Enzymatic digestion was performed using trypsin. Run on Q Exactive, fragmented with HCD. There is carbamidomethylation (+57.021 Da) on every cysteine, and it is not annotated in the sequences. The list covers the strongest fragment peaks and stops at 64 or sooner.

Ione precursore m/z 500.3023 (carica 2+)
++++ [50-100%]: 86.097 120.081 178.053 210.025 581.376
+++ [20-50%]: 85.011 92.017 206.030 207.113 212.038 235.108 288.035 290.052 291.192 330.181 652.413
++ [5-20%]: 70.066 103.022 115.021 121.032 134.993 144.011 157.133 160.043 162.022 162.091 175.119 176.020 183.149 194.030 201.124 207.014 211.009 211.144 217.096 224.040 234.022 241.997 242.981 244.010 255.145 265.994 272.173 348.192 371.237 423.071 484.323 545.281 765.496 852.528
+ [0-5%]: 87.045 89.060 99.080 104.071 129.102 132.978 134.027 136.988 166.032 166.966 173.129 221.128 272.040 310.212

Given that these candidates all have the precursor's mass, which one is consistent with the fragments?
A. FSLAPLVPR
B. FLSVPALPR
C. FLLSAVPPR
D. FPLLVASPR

Answer: A, FSLAPLVPR.

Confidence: 99%
Matched peaks:
imm P	70.07
imm L/I	86.10
imm F	120.08
SL-CO internal	173.13
y(1)	175.12
PL-CO internal	183.15
SL internal	201.12
a(2)	207.11
PL internal	211.14
b(2)-H2O	217.10
b(2)	235.11
y(2)-NH3	255.15
y(2)	272.17
y(5)^2	291.19
PLV internal	310.21
b(3)-H2O	330.18
b(3)	348.19
y(3)	371.24
y(4)	484.32
y(5)	581.38
y(6)	652.41
y(7)	765.50
y(8)	852.53